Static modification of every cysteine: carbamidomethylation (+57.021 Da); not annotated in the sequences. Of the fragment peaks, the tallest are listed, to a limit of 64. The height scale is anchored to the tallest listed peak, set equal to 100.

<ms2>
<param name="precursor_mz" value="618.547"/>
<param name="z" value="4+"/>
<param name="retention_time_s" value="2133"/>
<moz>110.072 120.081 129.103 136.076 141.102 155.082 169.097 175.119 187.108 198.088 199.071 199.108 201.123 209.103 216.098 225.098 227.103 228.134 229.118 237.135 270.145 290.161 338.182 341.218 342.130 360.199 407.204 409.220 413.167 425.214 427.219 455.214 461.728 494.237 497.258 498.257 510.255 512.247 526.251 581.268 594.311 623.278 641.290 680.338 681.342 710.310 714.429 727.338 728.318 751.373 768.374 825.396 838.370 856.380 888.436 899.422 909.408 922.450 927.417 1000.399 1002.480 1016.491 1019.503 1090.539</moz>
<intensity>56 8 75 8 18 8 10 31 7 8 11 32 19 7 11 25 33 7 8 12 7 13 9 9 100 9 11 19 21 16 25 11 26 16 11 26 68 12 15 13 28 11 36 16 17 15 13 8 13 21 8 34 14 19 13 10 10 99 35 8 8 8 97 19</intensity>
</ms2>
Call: HSLSSESQAPEDIAPPGSSPHANR (firm)
Chemical formula: C102H159N33O39
Calculated mass: 2470.1473 Da
Explained intensity: 76%
Backbone bonds with an ion: 18 of 23
Protein's organism: Mus musculus
Measured neutral mass: 2470.159 Da
Labelled peaks: 175.119 [y1] | 360.199 [y3] | 497.258 [y4] | 594.311 [y5] | 681.342 [y6] | 768.374 [y7] | 825.396 [y8] | 922.450 [y9] | 461.728 [y9^2] | 1019.503 [y10] | 510.255 [y10^2] | 1090.539 [y11] | 225.098 [b2] | 338.182 [b3] | 425.214 [b4] | 512.247 [b5] | 641.290 [b6] | 728.318 [b7] | 856.380 [b8] | 927.417 [b9] | 1002.480 [y10-NH3] | 407.204 [b4-H2O] | 494.237 [b5-H2O] | 623.278 [b6-H2O] | 710.310 [b7-H2O] | 838.370 [b8-H2O] | 909.408 [b9-H2O] | 899.422 [a9] | 141.102 [internal-AP-CO] | 155.082 [internal-PG] | 169.097 [internal-AP] | 198.088 [internal-SQ-H2O] | 199.108 [internal-PE-CO] | 201.123 [internal-SL] | 209.103 [internal-HA] | 216.098 [internal-SQ] | 227.103 [internal-PE] | 229.118 [internal-DI] | 342.130 [internal-PED] | 413.167 [internal-APED] | 455.214 [internal-PEDI] | 526.251 [internal-PEDIA] | 110.072 [Imm-H]

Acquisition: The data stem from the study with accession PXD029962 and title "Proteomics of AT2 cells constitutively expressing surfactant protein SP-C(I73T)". Species of origin: Mus musculus. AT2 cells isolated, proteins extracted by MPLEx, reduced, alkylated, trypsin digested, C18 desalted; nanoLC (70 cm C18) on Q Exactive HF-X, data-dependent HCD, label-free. Experimental condition: strain: C57BL/6J; material: isolated lung alveolar type 2 cells; genotype: Sftpc I73T knock-in with Emc3 deletion in AT2 cells (I73T/CreERT;Emc3 flox/flox). Proteins were digested with trypsin. The technique used to fragment the peptides was HCD.